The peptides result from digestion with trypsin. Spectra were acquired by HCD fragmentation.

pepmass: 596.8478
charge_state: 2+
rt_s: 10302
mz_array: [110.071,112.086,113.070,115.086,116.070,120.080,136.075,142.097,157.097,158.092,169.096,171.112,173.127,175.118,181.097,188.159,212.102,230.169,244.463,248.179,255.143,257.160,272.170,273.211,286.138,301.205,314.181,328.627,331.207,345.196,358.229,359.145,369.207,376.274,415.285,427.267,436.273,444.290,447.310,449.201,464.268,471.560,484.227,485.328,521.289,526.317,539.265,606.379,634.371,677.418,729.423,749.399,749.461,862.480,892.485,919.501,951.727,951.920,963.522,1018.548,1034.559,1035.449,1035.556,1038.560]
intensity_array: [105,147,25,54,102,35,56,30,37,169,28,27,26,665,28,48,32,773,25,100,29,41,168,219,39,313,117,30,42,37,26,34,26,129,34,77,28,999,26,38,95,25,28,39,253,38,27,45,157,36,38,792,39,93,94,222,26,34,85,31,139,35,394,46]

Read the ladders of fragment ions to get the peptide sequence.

The precursor appears at m/z 596.8478 with charge 2+; its neutral mass is 1191.681 Da.

The y series is read from the C-terminus and starts from water plus a proton (19.018):
y1 175.118: +156.100 = R
y ion 331.207: +156.089 = a gap consistent with R, or G + V
y ion 444.290: +113.083 = L/I
y ion 729.423: +285.133 = a gap consistent with E + R, or V + W
y ion 892.485: +163.062 = Y
MH+ exceeds the last y ion by 300.20, corresponding to A with the terminal +229.16

b ladder, starting at 1.007 for a proton, read from the N-terminus:
b1 301.205: +300.198 = A with the terminal +229.16
b2 464.268: +163.063 = Y
b3 521.289: +57.021 = G
b4 634.371: +113.082 = L/I
b5 749.399: +115.028 = D
b6 862.480: +113.081 = L/I
b7 919.501: +57.021 = G
Delta (MH+ - H2O - last b): 255.18 = a gap consistent with R + V

Joining the ladders at b 919.501 and y 175.118: 99.08 = V

(tmt)-AYGIDLGVR matches; calculated mass 1191.681 Da. Telling L from I takes more than these masses.

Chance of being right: 99%
Peak assignments: immonium R-NH3 (112.086), immonium Y (136.075), internal-GV (157.097), y1-NH3+ (158.092), internal-GI (171.112), y1+ (175.118), intact tag (230.169), y2-NH3+ (257.160), a1+ (273.211), internal-GID (286.138), b1+ (301.205), y3-NH3+ (314.181), y3+ (331.207), y4-NH3+ (427.267), a2+ (436.273), y4+ (444.290), internal-YGID (449.201), b2+ (464.268), b3+ (521.289), a4+ (606.379), b4+ (634.371), y7+ (729.423), b5+ (749.399), b6+ (862.480), y8+ (892.485), b7+ (919.501)